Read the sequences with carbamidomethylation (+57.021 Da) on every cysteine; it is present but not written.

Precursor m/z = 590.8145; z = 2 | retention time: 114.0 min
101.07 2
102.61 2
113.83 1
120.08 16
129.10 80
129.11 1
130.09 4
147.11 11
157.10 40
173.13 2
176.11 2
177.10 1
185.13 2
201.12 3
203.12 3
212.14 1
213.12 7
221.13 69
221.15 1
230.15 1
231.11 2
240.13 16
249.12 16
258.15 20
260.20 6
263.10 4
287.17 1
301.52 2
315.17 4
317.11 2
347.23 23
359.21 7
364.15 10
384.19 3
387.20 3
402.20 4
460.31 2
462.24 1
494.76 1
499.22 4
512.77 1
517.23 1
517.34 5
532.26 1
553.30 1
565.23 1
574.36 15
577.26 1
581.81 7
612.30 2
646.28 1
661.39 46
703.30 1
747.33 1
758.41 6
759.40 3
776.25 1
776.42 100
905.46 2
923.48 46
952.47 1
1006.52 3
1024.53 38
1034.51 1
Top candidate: GVTFDSGGISLK (confident, 99%)
Modifications: none
Molecular formula: C52H85N13O18
Theoretical neutral mass: 1179.6136 Da
Precursor error: +0.8 ppm
Cleavages seen: 10 of 11
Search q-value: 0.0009
Measured neutral mass: 1179.614 Da
Marked peaks:
- 120.08: immonium F
- 129.10: a_2
- 130.09: y_1-NH3
- 147.11: y_1
- 157.10: b_2
- 173.13: VT-CO internal
- 201.12: VT internal
- 221.13: TF-CO internal
- 230.15: a_3
- 231.11: TF-H2O internal
- 240.13: b_3-H2O
- 249.12: TF internal
- 258.15: b_3
- 260.20: y_2
- 263.10: FD internal
- 315.17: SGGI internal
- 317.11: DSGG internal
- 347.23: y_3
- 364.15: TFD internal
- 387.20: b_4-H2O
- 460.31: y_4
- 462.24: y_9^2
- 512.77: y_10^2
- 517.34: y_5
- 553.30: y_11-H2O^2
- 574.36: y_6
- 581.81: precursor-H2O^2
- 646.28: b_7-H2O
- 661.39: y_7
- 703.30: b_8-H2O
- 758.41: y_8-H2O
- 759.40: y_8-NH3
- 776.42: y_8
- 923.48: y_9
- 1006.52: y_10-H2O
- 1024.53: y_10
- 1034.51: b_11

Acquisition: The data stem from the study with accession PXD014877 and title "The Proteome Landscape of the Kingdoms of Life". Sample conditions: organism: Gallus gallus; fraction: high-pH fraction 7. Digestion protease: trypsin. The instrument in this experiment was Q Exactive; ions were fragmented by HCD.